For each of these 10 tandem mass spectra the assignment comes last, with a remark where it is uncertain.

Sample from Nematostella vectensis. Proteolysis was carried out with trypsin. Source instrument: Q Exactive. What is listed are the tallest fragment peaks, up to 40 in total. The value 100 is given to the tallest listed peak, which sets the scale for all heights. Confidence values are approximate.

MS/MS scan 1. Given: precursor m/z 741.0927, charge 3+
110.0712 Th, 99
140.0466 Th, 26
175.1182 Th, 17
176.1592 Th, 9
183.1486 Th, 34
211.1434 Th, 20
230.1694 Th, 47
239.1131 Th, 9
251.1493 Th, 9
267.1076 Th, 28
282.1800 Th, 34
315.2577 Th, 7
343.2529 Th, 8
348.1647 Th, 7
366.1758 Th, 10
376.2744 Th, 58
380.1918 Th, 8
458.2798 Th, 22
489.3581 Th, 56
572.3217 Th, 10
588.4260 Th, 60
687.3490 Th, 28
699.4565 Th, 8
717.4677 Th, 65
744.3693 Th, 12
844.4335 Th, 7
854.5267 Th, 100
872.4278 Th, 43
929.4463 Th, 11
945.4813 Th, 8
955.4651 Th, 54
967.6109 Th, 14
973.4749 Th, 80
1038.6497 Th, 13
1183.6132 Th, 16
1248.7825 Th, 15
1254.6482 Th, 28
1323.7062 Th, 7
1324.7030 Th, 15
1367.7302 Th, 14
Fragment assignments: 110.0712 is imm. H, 183.1486 is int(PI-CO), 211.1434 is int(PI), 230.1694 is cleaved tag, 239.1131 is int(HE-CO), 251.1493 is int(IH), 267.1076 is int(HE), 282.1800 is int(PIA), 315.2577 is a1+, 343.2529 is b1+, 348.1647 is int(HEV-H2O), 366.1758 is int(HEV), 376.2744 is y1+, 380.1918 is int(IHE), 458.2798 is b2+, 489.3581 is y2+, 572.3217 is b4+, 588.4260 is y3+, 687.3490 is b5+, 699.4565 is y4-H2O+, 717.4677 is y4+, 744.3693 is b6+, 844.4335 is a7+, 854.5267 is y5+, 872.4278 is b7+, 945.4813 is a8+, 955.4651 is b8-H2O+, 967.6109 is y6+, 973.4749 is b8+, 1038.6497 is y7+, 1183.6132 is b10+, 1248.7825 is y9+, 1254.6482 is b11+, 1367.7302 is b12+
Possible peptides: {"[TMT6plex]-LN[Deamidated]GGDGQTPIAIHEVIK[TMT6plex]": "confident"}
Modifications: a TMT 6/10/11-plex tag on the N-terminus, deamidation on N2 and a TMT 6/10/11-plex tag on K17
Protein: Peptidase S1 domain-containing protein (NEMVEDRAFT_v1g83864, A7RJF4)
Residues: 67-83

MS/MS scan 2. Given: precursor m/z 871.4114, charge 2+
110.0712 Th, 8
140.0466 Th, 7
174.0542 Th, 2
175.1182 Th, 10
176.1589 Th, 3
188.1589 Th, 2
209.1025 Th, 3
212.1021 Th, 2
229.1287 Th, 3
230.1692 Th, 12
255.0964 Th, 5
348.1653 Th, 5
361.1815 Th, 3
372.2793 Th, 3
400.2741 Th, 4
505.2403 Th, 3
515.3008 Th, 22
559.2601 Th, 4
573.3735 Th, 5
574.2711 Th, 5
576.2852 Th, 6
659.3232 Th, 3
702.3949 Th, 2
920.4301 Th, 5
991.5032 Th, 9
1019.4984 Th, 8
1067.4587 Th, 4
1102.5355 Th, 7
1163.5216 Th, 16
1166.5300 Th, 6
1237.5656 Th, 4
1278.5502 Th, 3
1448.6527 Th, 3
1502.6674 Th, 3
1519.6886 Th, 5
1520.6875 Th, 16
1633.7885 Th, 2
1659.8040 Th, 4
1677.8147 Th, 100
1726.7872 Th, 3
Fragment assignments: 175.1182 is y1+, 230.1692 is cleaved tag, 348.1653 is y2-NH3+, 372.2793 is a2+, 400.2741 is b2+, 515.3008 is b3+, 559.2601 is y4-NH3+, 576.2852 is y4+, 659.3232 is y5-CH4SO+, 920.4301 is b7+, 991.5032 is a8+, 1019.4984 is b8+, 1102.5355 is b9-CH4SO+, 1163.5216 is y10-CH4SO+, 1166.5300 is b9+, 1278.5502 is y11-CH4SO+
Possible peptides: {"[TMT6plex]-GLDGSC[Carbamidomethyl]TVM[Oxidation]PNW[Trp->Kynurenin]R": "fairly confident"}
Modifications: a TMT 6/10/11-plex tag on the N-terminus, carbamidomethylation on C6, oxidation on M9 and oxidation to kynurenine on W12

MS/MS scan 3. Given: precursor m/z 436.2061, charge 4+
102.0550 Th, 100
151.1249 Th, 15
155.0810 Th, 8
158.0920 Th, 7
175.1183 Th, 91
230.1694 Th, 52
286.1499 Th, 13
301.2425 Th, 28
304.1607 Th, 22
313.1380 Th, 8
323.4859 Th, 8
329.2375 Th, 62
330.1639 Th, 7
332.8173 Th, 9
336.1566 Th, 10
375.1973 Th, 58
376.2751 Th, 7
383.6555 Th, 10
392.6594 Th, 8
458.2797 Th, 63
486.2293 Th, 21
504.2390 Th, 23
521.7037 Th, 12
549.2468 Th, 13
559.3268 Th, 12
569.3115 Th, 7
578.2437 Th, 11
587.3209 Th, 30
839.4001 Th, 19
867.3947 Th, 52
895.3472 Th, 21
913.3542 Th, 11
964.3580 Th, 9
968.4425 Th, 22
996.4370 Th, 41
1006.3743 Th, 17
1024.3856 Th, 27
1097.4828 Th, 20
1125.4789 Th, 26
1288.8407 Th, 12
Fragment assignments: 102.0550 is imm. E, 158.0920 is y1-NH3+, 175.1183 is y1+, 230.1694 is cleaved tag, 286.1499 is y2-H2O+, 301.2425 is a1+, 304.1607 is y2+, 329.2375 is b1+, 375.1973 is y3+, 458.2797 is b2+, 486.2293 is y4-H2O+, 504.2390 is y4+, 521.7037 is y8++, 559.3268 is a3+, 569.3115 is b3-H2O+, 578.2437 is y9++, 587.3209 is b3+, 839.4001 is a5+, 867.3947 is b5+, 968.4425 is a6+, 996.4370 is b6+, 1024.3856 is y8-H2O+, 1097.4828 is a7+, 1125.4789 is b7+
Possible peptides: {"[TMT6plex]-VEELEEELEAER, carrying a calcium ion in place of two protons (+37.947 Da) at an undetermined site": "fairly confident"}
Protein: Myosin motor domain-containing protein (NEMVEDRAFT_v1g60683, A7RUF8)
Residues: 397-408

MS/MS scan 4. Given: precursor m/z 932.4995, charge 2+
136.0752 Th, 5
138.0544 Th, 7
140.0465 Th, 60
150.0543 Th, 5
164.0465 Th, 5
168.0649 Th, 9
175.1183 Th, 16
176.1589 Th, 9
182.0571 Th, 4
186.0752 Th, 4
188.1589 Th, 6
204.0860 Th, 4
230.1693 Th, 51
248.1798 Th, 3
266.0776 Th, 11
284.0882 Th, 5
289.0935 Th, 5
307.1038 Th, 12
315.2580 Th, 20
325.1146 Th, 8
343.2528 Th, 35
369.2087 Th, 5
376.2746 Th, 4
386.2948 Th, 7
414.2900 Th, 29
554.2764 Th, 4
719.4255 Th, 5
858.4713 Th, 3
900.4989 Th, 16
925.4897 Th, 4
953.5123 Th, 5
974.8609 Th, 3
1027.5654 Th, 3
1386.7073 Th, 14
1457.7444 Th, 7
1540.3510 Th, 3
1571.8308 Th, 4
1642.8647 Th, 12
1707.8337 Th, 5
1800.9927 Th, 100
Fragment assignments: 136.0752 is imm. Y, 175.1183 is y1+, 230.1693 is cleaved tag, 315.2580 is a1+, 343.2528 is b1+, 386.2948 is a2+, 414.2900 is b2+, 900.4989 is precursor-CH4SO++, 1027.5654 is y8+, 1386.7073 is y11-CH4SO+, 1457.7444 is y12-CH4SO+
Possible peptides: {"[TMT6plex]-LAP[Oxidation]M[Oxidation]YQLQNQIQR": "tentative"}

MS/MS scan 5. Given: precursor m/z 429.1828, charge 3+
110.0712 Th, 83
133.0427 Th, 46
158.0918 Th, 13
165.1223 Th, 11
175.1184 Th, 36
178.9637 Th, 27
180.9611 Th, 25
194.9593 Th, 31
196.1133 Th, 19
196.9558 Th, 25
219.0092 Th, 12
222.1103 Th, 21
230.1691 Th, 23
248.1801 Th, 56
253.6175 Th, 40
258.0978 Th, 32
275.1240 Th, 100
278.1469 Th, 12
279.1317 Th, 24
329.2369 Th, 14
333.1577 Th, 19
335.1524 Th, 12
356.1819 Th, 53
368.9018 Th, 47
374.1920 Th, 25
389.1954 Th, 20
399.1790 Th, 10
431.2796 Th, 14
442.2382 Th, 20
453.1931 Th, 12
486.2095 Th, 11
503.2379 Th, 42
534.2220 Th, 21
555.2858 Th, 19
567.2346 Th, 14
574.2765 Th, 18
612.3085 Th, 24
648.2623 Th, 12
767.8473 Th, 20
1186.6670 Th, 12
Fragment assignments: 110.0712 is imm. H, 133.0427 is imm. C(cam), 158.0918 is y1-NH3+, 175.1184 is y1+, 275.1240 is b2+, 356.1819 is b3-H2O+, 374.1920 is b3+, 389.1954 is y3-CH4SO+, 453.1931 is y3+, 503.2379 is y4-CH4SO+, 534.2220 is b4+, 567.2346 is y4+, 574.2765 is y5-CH4SO+, 648.2623 is b5+
Possible peptides: {"HHVC[Carbamidomethyl]NANM[Oxidation]MR": "tentative", "HHVC[Carbamidomethyl]NANMM[Oxidation]R": "tentative"}
The fragments leave the site open.
Protein: deoxyhypusine synthase (NEMVEDRAFT_v1g172583, A7SNR4)
Residues: 288-297

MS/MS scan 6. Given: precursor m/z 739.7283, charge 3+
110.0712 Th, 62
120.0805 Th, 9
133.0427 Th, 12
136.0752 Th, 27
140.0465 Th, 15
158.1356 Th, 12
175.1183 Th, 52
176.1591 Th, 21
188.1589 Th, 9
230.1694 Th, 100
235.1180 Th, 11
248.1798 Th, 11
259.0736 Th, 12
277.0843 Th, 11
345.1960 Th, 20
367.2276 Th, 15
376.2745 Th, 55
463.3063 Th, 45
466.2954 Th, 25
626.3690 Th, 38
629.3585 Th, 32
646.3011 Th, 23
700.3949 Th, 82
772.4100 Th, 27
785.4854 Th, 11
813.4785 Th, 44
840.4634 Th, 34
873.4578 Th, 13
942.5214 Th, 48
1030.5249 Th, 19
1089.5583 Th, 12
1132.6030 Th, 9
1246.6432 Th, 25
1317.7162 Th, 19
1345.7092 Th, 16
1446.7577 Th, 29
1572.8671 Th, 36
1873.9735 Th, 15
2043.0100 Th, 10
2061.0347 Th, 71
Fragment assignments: 110.0712 is imm. H, 136.0752 is imm. Y, 230.1694 is cleaved tag, 259.0736 is int(EM[Oxidation]-H2O), 277.0843 is int(EM[Oxidation]), 367.2276 is b1+, 376.2745 is y1+, 463.3063 is y2+, 466.2954 is b2+, 626.3690 is y3+, 629.3585 is b3+, 700.3949 is b4+, 785.4854 is a5+, 813.4785 is b5+, 840.4634 is y5+, 942.5214 is b6+, 1089.5583 is b7+
Possible peptides: {"[TMT6plex]-HVYAIEM[Oxidation]SSIVDYSK[TMT6plex] at M+1": "confident"}
Modifications: a TMT 6/10/11-plex tag on the N-terminus, oxidation on M7 and a TMT 6/10/11-plex tag on K15
Protein: type I protein arginine methyltransferase (NEMVEDRAFT_v1g179399, A7RLI7)
Residues: 122-136

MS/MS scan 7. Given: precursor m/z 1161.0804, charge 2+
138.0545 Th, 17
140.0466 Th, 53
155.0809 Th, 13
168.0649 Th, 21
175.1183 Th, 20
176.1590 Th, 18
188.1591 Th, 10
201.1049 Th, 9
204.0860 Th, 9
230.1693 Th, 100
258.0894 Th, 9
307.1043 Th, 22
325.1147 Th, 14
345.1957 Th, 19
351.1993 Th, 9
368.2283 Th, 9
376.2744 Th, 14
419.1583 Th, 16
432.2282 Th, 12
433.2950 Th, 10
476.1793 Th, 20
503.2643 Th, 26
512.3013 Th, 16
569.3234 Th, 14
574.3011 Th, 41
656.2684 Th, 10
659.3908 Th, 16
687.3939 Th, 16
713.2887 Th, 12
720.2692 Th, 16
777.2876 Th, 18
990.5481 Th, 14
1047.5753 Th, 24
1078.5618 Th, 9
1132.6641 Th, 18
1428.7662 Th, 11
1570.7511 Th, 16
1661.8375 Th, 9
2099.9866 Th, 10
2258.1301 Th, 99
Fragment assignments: 175.1183 is y1+, 230.1693 is cleaved tag, 345.1957 is b1+, 368.2283 is y3-NH3+, 432.2282 is b2+, 503.2643 is b3+, 574.3011 is b4+, 1078.5618 is y10+
Possible peptides: {"[TMT6plex]-DSAAIM[Oxidation]TFC[Carbamidomethyl]PYYAGAAPIR at M+1": "fairly confident"}
Modifications: a TMT 6/10/11-plex tag on the N-terminus, oxidation on M6 and carbamidomethylation on C9

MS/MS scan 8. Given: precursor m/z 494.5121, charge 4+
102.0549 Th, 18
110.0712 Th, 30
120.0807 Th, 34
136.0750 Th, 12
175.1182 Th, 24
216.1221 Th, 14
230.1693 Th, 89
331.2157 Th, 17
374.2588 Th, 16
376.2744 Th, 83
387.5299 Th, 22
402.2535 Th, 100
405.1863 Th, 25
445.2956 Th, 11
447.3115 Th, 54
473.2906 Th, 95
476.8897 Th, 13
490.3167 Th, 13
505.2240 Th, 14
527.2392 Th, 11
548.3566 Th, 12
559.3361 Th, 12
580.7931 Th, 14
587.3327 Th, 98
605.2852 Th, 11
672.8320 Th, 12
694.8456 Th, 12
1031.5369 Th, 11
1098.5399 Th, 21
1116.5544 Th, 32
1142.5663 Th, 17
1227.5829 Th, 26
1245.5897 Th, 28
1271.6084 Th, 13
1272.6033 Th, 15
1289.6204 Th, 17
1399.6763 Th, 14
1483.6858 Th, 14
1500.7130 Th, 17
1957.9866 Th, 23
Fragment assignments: 102.0549 is imm. E, 120.0807 is imm. F, 230.1693 is cleaved tag, 331.2157 is b1+, 374.2588 is a2+, 376.2744 is y1+, 402.2535 is b2+, 445.2956 is a3+, 447.3115 is y2+, 473.2906 is b3+, 548.3566 is y3+, 559.3361 is a4+, 580.7931 is y8++, 587.3327 is b4+, 694.8456 is y10++, 1142.5663 is y8-H2O+, 1271.6084 is y9-H2O+, 1272.6033 is y9-NH3+, 1289.6204 is y9+
Possible peptides: {"[TMT6plex]-TAANVEEAFINTAK[TMT6plex] + a potassium ion in place of a proton (+37.956 Da) (site open)": "fairly confident"}
Protein: Ras-related protein Rab-2 (NEMVEDRAFT_v1g189983, A7SHU3)
Residues: 152-165

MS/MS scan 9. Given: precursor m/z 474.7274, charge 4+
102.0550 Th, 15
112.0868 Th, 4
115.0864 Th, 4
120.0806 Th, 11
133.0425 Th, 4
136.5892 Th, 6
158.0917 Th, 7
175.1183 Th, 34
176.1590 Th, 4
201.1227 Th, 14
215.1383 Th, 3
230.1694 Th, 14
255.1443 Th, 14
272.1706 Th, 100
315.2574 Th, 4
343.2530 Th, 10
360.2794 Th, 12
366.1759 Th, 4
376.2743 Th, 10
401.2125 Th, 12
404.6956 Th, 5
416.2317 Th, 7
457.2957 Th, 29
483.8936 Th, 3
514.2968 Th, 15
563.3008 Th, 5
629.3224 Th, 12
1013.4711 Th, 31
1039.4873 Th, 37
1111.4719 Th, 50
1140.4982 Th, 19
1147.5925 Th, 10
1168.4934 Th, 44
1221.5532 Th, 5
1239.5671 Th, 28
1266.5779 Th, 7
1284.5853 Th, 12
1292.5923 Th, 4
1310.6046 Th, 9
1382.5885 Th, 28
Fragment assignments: 102.0550 is imm. E, 112.0868 is imm. R-NH3, 120.0806 is imm. F, 133.0425 is imm. C(cam), 136.5892 is y2++, 158.0917 is y1-NH3+, 175.1183 is y1+, 230.1694 is cleaved tag, 255.1443 is y2-NH3+, 272.1706 is y2+, 315.2574 is a1+, 343.2530 is b1+, 401.2125 is y3+, 457.2957 is b2+, 514.2968 is y4+, 629.3224 is y5+, 1111.4719 is b7+, 1140.4982 is a8+, 1168.4934 is b8+, 1382.5885 is b10+
Possible peptides: {"[TMT6plex]-LNPFC[Carbamidomethyl]PDGVDLEPR with a calcium ion in place of two protons (+37.947 Da); the site is not settled": "fairly confident"}
Protein: Uncharacterized protein (NEMVEDRAFT_v1g199871, A7RNV2)
Residues: 221-234

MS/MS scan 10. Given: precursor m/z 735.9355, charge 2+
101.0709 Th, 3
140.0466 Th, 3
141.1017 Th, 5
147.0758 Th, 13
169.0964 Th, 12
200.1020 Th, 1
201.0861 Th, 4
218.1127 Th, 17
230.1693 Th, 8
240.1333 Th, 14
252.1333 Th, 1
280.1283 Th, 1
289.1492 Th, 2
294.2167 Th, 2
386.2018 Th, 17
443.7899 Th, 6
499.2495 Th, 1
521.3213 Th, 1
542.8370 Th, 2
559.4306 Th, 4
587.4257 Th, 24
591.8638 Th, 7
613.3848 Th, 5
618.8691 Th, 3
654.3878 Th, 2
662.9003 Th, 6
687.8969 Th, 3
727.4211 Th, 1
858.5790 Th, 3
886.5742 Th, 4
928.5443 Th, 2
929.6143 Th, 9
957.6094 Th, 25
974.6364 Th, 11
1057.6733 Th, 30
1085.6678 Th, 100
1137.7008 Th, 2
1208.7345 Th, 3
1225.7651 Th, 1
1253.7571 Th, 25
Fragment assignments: 101.0709 is imm. Q, 141.1017 is int(PA-CO), 147.0758 is y1+, 169.0964 is int(PA), 200.1020 is y2-H2O+, 201.0861 is y2-NH3+, 218.1127 is y2+, 230.1693 is cleaved tag, 240.1333 is int(PAA), 289.1492 is y3+, 386.2018 is y4+, 499.2495 is int(PTTAQ), 559.4306 is a1+, 587.4257 is b1+, 591.8638 is b7++, 618.8691 is b8-NH3++, 654.3878 is b9-NH3++, 662.9003 is b9++, 727.4211 is precursor-NH3++, 858.5790 is a4+, 886.5742 is b4+, 929.6143 is a5+, 957.6094 is b5+, 1057.6733 is a6+, 1085.6678 is b6+, 1225.7651 is a8+, 1253.7571 is b8+
Possible peptides: {"[TMT6plex]-K[TMT6plex]PTTAQPAAQ": "confident"}
Modifications: a TMT 6/10/11-plex tag on the N-terminus and a TMT 6/10/11-plex tag on K1
Protein: Large ribosomal subunit protein eL24 (NEMVEDRAFT_v1g247521, A7SUQ5)
Residues: 124-133